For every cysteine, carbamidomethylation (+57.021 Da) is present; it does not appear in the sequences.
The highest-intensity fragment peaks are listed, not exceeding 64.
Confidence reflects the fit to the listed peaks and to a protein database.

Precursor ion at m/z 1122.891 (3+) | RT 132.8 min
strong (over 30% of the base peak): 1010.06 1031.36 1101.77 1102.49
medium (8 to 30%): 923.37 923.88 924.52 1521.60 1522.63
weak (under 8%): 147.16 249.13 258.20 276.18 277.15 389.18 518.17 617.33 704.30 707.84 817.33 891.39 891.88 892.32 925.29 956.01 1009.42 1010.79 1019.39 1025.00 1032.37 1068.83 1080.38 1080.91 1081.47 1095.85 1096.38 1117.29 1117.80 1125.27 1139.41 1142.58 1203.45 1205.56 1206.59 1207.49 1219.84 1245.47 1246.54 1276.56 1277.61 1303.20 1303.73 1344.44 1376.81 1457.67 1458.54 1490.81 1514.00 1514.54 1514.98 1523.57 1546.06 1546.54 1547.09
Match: YLPELM(+15.99)AEKDSLDPSFTHAM(+15.99)QLLSVEIEK, 99%
Modifications: oxidation on M6 and oxidation on M20
Monoisotopic mass: 3365.6411 Da
Cleavages seen: 11 of 28
Measured neutral mass: 3365.651 Da
Fragment annotation:
m/z 147.16: y1
m/z 249.13: a2
m/z 276.18: y2
m/z 277.15: b2
m/z 389.18: y3
m/z 518.17: y4
m/z 617.33: y5
m/z 704.30: y6
m/z 817.33: y7
m/z 923.88: y16++
m/z 1031.36: b27+++
m/z 1080.91: y19++
m/z 1205.56: y10
m/z 1206.59: b10
m/z 1207.49: b10 isotope
m/z 1521.60: b13
m/z 1522.63: b13 isotope

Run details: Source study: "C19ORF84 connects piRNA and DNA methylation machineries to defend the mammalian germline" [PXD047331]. This one is from Mus musculus. The sample was digested using trypsin. The instrument was Orbitrap Fusion Lumos, and the fragmentation method was HCD. Low-resolution MS/MS; allow 0.5 m/z on fragment masses.